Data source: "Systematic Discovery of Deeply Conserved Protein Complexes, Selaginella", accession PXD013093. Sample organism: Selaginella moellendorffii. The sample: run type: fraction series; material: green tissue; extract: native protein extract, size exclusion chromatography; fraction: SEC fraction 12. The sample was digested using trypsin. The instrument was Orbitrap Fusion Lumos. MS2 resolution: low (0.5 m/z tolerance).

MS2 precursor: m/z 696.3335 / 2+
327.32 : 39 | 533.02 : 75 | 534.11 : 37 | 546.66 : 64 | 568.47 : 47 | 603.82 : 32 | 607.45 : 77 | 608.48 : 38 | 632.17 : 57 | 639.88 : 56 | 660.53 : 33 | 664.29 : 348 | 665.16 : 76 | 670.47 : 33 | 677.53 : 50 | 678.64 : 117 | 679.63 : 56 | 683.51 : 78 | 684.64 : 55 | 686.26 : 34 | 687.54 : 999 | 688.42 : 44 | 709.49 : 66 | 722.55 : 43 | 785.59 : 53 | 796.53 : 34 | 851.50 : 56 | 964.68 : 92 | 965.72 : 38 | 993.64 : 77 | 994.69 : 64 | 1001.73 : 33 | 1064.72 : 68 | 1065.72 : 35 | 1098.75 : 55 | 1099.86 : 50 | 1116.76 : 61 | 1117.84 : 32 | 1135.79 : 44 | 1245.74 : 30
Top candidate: EGLKLEDTDDEK
Reliability: 99%
PTMs: none | Monoisotopic mass: 1390.6464 Da | Intensity explained: 48% | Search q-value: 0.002 | Order not shown by the fragments: E1-K4, T8-D9, E11-K12
Fragment matches:
327.32 : 39 [?] | 533.02 : 75 [?] | 534.11 : 37 [?] | 546.66 : 64 [?] | 568.47 : 47 [?] | 603.82 : 32 [?] | 607.45 : 77 [y5] | 608.48 : 38 [y5 iso1] | 632.17 : 57 [?] | 639.88 : 56 [?] | 660.53 : 33 [?] | 664.29 : 348 [?] | 665.16 : 76 [?] | 670.47 : 33 [b6] | 677.53 : 50 [?] | 678.64 : 117 [?] | 679.63 : 56 [?] | 683.51 : 78 [?] | 684.64 : 55 [?] | 686.26 : 34 [?] | 687.54 : 999 [parent-H2O(2+)] | 688.42 : 44 [?] | 709.49 : 66 [?] | 722.55 : 43 [y6] | 785.59 : 53 [b7] | 796.53 : 34 [?] | 851.50 : 56 [y7] | 964.68 : 92 [y8] | 965.72 : 38 [y8 iso1] | 993.64 : 77 [?] | 994.69 : 64 [?] | 1001.73 : 33 [b9] | 1064.72 : 68 [?] | 1065.72 : 35 [?] | 1098.75 : 55 [b10-H2O] | 1099.86 : 50 [?] | 1116.76 : 61 [b10] | 1117.84 : 32 [b10 iso1] | 1135.79 : 44 [?] | 1245.74 : 30 [?]